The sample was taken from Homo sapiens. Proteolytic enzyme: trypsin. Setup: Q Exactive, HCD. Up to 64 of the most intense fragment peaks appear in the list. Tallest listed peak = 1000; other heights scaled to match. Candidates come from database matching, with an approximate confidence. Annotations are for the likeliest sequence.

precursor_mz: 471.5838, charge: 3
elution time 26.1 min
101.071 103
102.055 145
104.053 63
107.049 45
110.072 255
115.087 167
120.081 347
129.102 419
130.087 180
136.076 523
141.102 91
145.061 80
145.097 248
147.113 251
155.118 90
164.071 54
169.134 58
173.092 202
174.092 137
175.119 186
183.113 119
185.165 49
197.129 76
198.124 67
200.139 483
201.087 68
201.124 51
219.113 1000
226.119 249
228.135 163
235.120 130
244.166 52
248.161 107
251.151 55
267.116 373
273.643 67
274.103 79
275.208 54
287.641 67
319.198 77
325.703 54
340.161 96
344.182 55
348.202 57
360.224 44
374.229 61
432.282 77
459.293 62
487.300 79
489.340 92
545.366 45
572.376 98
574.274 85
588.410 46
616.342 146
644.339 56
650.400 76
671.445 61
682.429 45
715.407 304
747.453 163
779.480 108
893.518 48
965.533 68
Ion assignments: 136.08 immonium Y, 129.10 y1-H2O, 267.12 a2, 110.07 immonium H, 147.11 y1, 130.09 y1-NH3, 779.48 y7, 248.16 y2, 101.07 immonium Q, 340.16 internal PQN, 574.27 internal PQNPH, 319.20 y3, 432.28 y4, 104.05 immonium M, 348.20 internal PHI, 893.52 y8, 682.43 y6, 545.37 y5
Shortlist:
- YMPQNPHIIATK | high
Modified residues: none
Precursor mass error: +1.0 ppm
Explained intensity: 32%
Bond coverage: 8 of 11
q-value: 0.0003
Protein: Histone-binding protein RBBP7 (RBBP7, Q16576)
Location: 131-142
Organism: Homo sapiens
Residues whose order the peaks leave open: Y1-Q4